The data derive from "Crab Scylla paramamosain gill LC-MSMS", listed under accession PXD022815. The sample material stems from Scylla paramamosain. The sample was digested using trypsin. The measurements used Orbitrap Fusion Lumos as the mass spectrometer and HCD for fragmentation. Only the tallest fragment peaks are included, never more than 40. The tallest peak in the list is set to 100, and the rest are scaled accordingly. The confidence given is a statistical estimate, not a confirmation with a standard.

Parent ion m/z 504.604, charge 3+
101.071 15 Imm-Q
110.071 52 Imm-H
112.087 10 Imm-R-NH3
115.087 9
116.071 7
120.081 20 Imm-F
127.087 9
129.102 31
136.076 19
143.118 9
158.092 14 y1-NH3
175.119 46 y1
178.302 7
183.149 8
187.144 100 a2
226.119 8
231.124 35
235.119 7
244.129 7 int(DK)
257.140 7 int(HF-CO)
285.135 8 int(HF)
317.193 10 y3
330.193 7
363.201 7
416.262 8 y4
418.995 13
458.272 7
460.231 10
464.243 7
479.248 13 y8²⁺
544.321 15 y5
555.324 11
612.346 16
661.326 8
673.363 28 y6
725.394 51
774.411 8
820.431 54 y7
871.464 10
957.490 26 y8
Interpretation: TLPDKHFEQVAAR
Confidence: almost certain
Calculated monoisotopic mass: 1510.7892 Da
Explained intensity: 59%
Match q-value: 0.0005
Observed mass: 1510.790 Da